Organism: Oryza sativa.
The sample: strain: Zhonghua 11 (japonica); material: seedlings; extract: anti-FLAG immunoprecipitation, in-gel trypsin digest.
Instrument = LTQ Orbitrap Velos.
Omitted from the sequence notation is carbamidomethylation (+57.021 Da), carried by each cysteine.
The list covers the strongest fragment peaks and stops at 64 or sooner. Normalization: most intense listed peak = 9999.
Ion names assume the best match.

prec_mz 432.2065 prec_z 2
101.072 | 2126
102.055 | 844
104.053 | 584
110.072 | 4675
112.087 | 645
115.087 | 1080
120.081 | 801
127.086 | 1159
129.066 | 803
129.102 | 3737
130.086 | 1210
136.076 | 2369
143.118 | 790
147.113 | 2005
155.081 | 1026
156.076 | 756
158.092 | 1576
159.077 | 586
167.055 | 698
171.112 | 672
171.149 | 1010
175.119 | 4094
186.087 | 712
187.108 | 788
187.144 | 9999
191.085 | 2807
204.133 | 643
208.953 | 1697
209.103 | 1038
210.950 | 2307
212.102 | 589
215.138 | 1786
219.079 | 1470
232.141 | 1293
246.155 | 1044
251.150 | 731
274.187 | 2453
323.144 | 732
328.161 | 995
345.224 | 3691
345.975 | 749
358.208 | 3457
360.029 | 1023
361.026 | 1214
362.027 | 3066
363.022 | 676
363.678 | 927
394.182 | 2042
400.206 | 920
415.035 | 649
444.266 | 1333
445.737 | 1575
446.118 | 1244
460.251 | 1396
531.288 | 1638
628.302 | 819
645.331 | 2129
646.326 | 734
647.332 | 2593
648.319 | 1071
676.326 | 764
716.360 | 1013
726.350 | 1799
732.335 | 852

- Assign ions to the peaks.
  175.119 -> y1 +R, 232.141 -> y2 +G, 345.224 -> y3 +L, 460.251 -> y4 +D, 531.288 -> y5 +A, 645.331 -> y6 +N, 716.360 -> y7 +A, 219.079 -> b2 +M(ox)A, 158.092 -> y1-NH3, 628.302 -> y6-NH3, 155.081 -> b2-CH4SO, 191.085 -> a2, 400.206 -> precursor-CH4SO 2+, 104.053 -> Imm-M, 112.087 -> Imm-R-NH3, 646.326 -> y6 iso1

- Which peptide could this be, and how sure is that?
  1. M(ox)ANADLGR (secure)